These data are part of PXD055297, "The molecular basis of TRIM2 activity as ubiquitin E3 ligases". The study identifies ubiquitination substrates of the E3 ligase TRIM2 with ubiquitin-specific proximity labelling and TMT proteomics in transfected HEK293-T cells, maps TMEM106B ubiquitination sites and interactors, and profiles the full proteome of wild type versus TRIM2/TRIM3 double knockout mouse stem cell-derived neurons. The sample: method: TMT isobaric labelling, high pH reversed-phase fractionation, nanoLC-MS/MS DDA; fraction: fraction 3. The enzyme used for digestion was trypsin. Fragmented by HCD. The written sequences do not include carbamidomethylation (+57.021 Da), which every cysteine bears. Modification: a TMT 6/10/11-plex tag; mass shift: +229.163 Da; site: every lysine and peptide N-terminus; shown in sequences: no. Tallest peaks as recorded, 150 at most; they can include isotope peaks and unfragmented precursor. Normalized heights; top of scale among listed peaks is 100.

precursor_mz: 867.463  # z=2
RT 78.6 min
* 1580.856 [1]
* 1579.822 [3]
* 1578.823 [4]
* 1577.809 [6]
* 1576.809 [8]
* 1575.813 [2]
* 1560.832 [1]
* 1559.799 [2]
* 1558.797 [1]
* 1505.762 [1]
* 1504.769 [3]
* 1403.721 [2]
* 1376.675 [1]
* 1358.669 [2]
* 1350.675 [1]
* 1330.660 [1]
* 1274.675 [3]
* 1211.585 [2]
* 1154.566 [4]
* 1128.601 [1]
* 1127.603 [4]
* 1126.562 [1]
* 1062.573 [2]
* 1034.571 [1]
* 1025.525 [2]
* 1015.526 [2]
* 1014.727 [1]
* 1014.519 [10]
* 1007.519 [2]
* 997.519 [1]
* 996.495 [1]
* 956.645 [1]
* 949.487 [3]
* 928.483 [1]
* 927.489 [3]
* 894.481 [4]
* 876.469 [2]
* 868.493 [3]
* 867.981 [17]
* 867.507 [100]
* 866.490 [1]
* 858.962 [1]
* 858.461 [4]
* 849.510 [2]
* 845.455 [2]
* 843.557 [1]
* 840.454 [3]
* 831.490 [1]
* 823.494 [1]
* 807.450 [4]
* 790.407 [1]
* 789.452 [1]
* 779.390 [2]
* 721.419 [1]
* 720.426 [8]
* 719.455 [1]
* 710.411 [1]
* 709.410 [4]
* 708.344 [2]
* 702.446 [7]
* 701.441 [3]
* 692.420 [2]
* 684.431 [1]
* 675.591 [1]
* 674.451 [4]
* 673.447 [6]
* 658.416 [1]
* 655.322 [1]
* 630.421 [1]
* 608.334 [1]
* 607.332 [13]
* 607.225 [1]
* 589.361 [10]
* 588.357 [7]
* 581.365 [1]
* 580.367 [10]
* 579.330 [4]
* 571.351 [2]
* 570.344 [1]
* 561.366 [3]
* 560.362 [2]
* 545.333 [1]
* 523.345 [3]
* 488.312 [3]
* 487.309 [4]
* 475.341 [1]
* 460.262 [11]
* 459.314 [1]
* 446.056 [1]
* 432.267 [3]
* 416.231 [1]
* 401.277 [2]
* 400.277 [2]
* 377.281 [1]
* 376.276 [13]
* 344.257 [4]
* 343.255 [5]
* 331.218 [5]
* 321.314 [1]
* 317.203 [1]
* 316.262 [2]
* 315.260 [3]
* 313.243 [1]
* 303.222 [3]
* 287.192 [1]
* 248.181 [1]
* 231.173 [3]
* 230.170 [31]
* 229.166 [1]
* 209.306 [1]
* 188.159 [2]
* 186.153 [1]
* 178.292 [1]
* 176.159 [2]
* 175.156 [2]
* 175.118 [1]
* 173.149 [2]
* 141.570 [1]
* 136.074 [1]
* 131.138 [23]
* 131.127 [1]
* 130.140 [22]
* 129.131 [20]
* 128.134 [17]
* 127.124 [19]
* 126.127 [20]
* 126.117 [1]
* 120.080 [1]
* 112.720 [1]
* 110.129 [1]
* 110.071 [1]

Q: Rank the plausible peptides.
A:
* TEFISSMEGFK	99%

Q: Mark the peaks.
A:
immonium F: 120.080
reporter ion: 126.117
reporter ion: 126.127
reporter ion: 127.124
reporter ion: 128.134
reporter ion: 129.131
reporter ion: 130.140
reporter ion: 131.138
cleaved tag: 230.170
cleaved tag isotope: 231.173
a1: 303.222
b1: 331.218
y1: 376.276
y1 isotope: 377.281
a2: 432.267
b2: 460.262
y2: 523.345
a3: 579.330
y3: 580.367
b3: 607.332
b3 isotope: 608.334
a4: 692.420
y4: 709.410
y4 isotope: 710.411
b4: 720.426
b5: 807.450
y5: 840.454
p-H2O++: 858.461
p-H2O++ isotope: 858.962
a6: 866.490
b6-H2O: 876.469
b6: 894.481
y6: 927.489
y7-H2O: 996.495
b7-H2O: 1007.519
y7: 1014.519
y7 isotope: 1015.526
b7: 1025.525
y8: 1127.603
y8 isotope: 1128.601
b8: 1154.566
b9: 1211.585
y9: 1274.675
a10: 1330.660
b10: 1358.669
y10: 1403.721

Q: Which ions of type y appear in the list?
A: y1, y2, y3, y4, y5, y6, y7, y8, y9 and y10.

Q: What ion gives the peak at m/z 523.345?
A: The m/z 523.345 peak is y2, meaning the last 2 residues (FK), charge 1+.

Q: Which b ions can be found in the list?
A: b1, b2, b3, b4, b5, b6, b7, b8, b9 and b10.